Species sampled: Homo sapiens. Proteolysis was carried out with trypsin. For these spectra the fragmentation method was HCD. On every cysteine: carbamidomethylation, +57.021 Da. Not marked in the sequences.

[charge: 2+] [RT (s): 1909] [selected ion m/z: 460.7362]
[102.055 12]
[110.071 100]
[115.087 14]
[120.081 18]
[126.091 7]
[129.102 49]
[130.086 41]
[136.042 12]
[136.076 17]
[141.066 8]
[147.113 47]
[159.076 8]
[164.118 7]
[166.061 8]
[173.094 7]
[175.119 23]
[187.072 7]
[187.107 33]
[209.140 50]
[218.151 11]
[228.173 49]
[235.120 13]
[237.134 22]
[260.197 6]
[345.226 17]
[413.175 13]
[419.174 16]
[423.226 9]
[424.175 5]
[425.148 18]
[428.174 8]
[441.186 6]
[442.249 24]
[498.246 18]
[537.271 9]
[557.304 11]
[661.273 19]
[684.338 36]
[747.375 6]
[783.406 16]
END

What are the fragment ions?
Imm-H = 110.07, Imm-F = 120.08, y1-H2O = 129.10, y1-NH3 = 130.09, y1 = 147.11, a2 = 209.14, b2 = 237.13, y2 = 260.20, y3 = 423.23, int FNM[Dioxidation] = 425.15, b4 = 498.25, y4 = 537.27, b5 = 661.27, y5 = 684.34, y6 = 783.41

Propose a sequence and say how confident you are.
HVFNM[Dioxidation]LK
ID confidence: probable

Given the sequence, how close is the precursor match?
The computed m/z is 460.7366; the error is therefore -0.8 ppm.

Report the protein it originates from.
Amyloid-beta precursor protein (APP, P05067), residues 489 to 495.

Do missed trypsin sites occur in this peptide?
There are none.